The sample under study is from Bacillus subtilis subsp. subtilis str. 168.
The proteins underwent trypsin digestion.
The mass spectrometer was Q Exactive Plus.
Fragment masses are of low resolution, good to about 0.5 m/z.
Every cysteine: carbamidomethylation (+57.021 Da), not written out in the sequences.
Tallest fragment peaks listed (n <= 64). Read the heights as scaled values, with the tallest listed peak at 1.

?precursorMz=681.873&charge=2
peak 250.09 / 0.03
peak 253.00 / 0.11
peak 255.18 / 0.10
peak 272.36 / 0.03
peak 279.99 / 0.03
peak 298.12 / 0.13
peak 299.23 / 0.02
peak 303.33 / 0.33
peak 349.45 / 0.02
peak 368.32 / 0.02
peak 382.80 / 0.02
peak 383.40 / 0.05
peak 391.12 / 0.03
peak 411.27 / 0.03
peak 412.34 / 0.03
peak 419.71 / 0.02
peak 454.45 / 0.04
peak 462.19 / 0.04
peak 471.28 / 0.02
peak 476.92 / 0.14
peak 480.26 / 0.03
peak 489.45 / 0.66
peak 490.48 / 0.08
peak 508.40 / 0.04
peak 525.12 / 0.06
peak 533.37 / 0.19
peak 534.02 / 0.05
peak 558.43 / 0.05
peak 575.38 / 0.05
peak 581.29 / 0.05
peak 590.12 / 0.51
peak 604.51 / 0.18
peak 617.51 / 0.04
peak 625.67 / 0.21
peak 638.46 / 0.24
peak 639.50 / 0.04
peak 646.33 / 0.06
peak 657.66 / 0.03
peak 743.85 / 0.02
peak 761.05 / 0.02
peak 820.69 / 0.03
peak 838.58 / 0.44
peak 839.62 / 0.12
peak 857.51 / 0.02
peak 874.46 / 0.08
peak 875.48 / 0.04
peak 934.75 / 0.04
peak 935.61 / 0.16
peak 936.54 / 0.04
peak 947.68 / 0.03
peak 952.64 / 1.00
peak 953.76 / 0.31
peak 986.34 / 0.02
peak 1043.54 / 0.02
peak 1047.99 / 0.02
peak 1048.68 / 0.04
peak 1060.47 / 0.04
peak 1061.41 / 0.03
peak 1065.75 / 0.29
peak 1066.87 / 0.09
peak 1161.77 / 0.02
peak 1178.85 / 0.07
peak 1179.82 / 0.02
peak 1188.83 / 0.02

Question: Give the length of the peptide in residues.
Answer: The peptide is 12 residues long.

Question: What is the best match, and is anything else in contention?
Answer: IALINYADGEKR
Probability correct: 99%
Runners-up: none close

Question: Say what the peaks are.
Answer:
| m/z | ion |
|---|---|
| 303.33 | y2 |
| 489.45 | y4 |
| 604.51 | y5 |
| 838.58 | y7 |
| 952.64 | y8 |
| 476.92 | y8^2+ |
| 1065.75 | y9 |
| 533.37 | y9^2+ |
| 1178.85 | y10 |
| 590.12 | y10^2+ |
| 625.67 | y11^2+ |
| 298.12 | b3 |
| 874.46 | b8 |
| 1188.83 | b11 |
| 820.69 | y7-H2O |
| 935.61 | y8-NH3 |
| 1048.68 | y9-NH3 |
| 1161.77 | y10-NH3 |
| 508.40 | b5-NH3 |
| 857.51 | b8-NH3 |
| 1043.54 | b10-NH3 |
| 383.40 | a4 |
| 490.48 | y4 iso1 |
| 839.62 | y7 iso1 |
| 875.48 | b8 iso1 |
| 936.54 | y8-NH3 iso1 |
| 953.76 | y8 iso1 |
| 1066.87 | y9 iso1 |
| 1179.82 | y10 iso1 |

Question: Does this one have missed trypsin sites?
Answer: 1, located after K11.